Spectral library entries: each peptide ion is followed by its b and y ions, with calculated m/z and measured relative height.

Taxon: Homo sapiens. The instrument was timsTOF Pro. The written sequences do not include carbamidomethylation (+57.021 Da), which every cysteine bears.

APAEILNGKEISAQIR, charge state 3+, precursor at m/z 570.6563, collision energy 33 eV
472.780 58 y8^2
487.299 100 y4
574.331 23 y5
595.345 43 b6
614.854 85 y11^2
671.396 58 y12^2
687.415 53 y6
735.917 44 y13^2
771.436 79 y14^2
816.457 57 y7
894.504 34 b9
944.552 25 y8
1001.574 87 y9
1115.617 40 y10

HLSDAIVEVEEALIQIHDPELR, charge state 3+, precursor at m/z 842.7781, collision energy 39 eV
251.150 67 b2
288.203 53 y2
368.703 75 b7^2
383.696 42 y6^2
433.224 58 b8^2
453.209 32 b4
482.759 73 b9^2
514.298 45 y4
611.801 53 b11^2
629.325 42 y5
637.330 83 b6
647.320 79 b12^2
703.862 45 b13^2
736.399 28 b7
766.384 26 y6
865.441 45 b8
879.468 45 y7
945.502 27 y16^2
964.510 50 b9
1007.018 19 b18^2
1007.527 30 y8
1037.563 26 y18^2
1095.076 21 y19^2
1138.592 100 y20^2
1195.134 16 y21^2
1293.632 27 b12
1304.732 26 y11
1562.817 31 y13

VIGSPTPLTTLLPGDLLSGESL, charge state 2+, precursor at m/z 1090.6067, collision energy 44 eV
357.213 99 b4
405.198 92 y4
492.230 70 y5
555.314 22 b6
605.314 67 y6
765.451 58 b8
866.498 40 b9
987.499 100 y10
1080.630 57 b11
1100.583 45 y11
1193.714 95 b12
1462.815 43 b15

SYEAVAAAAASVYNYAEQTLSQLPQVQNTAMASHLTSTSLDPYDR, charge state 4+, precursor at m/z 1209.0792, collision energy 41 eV
451.182 36 b4
550.262 44 y4
621.288 55 b6
665.289 77 y5
692.325 65 b7
763.362 67 b8
834.399 76 b9
865.405 48 y7
905.436 58 b10
992.468 77 b11
1053.485 44 y9
1054.489 63 y19^2
1091.537 69 b12
1216.579 100 y22^2
1254.600 65 b13
1273.121 47 y23^2
1337.151 40 y24^2